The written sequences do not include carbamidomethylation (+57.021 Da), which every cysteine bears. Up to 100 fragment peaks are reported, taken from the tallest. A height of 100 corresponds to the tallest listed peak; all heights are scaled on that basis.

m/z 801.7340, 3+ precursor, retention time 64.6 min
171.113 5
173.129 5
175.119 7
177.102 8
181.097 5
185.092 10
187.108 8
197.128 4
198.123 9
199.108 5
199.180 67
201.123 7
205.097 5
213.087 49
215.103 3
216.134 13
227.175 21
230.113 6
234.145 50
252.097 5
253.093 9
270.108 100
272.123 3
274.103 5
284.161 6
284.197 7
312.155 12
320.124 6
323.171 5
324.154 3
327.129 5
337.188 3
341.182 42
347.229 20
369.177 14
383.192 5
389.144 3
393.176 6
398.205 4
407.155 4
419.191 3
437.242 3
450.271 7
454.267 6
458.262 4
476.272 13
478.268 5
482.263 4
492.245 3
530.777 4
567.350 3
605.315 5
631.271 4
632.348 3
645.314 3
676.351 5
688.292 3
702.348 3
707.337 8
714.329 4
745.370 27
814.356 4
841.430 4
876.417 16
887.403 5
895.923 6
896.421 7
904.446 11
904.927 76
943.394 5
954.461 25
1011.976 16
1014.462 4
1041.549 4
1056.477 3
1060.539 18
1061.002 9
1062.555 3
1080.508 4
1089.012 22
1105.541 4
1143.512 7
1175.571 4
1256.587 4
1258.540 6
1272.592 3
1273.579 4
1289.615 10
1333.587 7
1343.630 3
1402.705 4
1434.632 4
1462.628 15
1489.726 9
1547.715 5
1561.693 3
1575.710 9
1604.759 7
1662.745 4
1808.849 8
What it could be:
1. LLGPDVGFDSINDRPMAEELSK | high, 99%
PTMs: none
Formula: C104H167N27O36S
Monoisotopic mass: 2402.1788 Da
Precursor mass error: +0.6 ppm
Protein's organism: Escherichia coli
Interpreted peaks: 234.15: y2; 347.23: y3; 476.27: y4; 605.32: y5; 676.35: y6; 904.45: y8; 1060.54: y9; 530.78: y9^2; 1175.57: y10; 1289.62: y11; 645.31: y11^2; 1402.71: y12; 1489.73: y13; 745.37: y13^2; 1604.76: y14; 876.42: y15^2; 1808.85: y16; 904.93: y16^2; 954.46: y17^2; 1011.98: y18^2; 707.34: y19^3; 1089.01: y20^2; 227.18: b2; 284.20: b3; 216.13: y2-H2O; 458.26: y4-H2O; 1272.59: y11-NH3; 895.92: y16-H2O^2; 896.42: y16-NH3^2; 1080.51: y20-NH3^2; 478.27: b5-H2O; 199.18: a2; 171.11: int LG; 173.13: int SI-CO; 177.10: int GF-CO; 185.09: int PD-CO; 187.11: int DV-CO; 201.12: int SI; 205.10: int GF; 213.09: int PD; 215.10: int DV; 270.11: int GPD; 272.12: int DVG; 312.16: int PDV; 320.12: int GFD; 369.18: int GPDV; 383.19: int LGPD; 407.16: int GFDS; 419.19: int DVGF; 631.27: int PDVGFD

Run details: The specimen is from Escherichia coli. The peptides result from digestion with trypsin. Fragment spectra were generated by HCD and measured on Q Exactive.